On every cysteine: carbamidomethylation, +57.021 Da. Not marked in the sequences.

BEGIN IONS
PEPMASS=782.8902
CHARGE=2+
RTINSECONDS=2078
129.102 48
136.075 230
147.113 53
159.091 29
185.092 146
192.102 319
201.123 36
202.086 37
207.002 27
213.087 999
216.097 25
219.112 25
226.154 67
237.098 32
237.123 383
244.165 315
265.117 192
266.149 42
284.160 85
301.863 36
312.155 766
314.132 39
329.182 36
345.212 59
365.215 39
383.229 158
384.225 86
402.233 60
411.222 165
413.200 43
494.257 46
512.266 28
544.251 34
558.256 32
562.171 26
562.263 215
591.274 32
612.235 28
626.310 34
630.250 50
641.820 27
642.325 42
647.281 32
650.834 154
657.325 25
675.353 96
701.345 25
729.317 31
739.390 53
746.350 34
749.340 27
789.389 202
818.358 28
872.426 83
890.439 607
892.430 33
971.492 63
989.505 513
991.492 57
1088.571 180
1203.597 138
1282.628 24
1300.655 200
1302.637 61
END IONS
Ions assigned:
y1-H2O: 129.10
imm(Y): 136.08
y1: 147.11
int(PD-CO): 185.09
int(VT): 201.12
int(PD): 213.09
int(TN): 216.10
y2-H2O: 226.15
a2: 237.12
y2: 244.17
b2: 265.12
int(PDV): 312.16
int(TPD): 314.13
int(TNI): 329.18
y3: 345.21
y4-H2O: 384.23
y4: 402.23
int(PDVV): 411.22
int(TPDV): 413.20
int(PDVVT): 512.27
y5-H2O: 544.25
b5-H2O: 558.26
y5: 562.26
int(PDVVTN): 626.31
y12-H2O²⁺: 641.82
y12-H2O²⁺ iso1: 642.33
y12²⁺: 650.83
b6-H2O: 657.33
y6: 675.35
y13²⁺: 701.35
y7: 789.39
y9-H2O: 971.49
y9: 989.51
y10: 1088.57
y11: 1203.60
y12-H2O: 1282.63
y12: 1300.66
Interpretation: YTPDVVTNICGTPK
Match probability: 99%
Other possibilities: none found
Chemical formula: C68H109N17O23S; Intensity explained: 74%; Bond coverage: 12 of 13; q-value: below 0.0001

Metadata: Proteins were digested with trypsin. Setup: Q Exactive, HCD.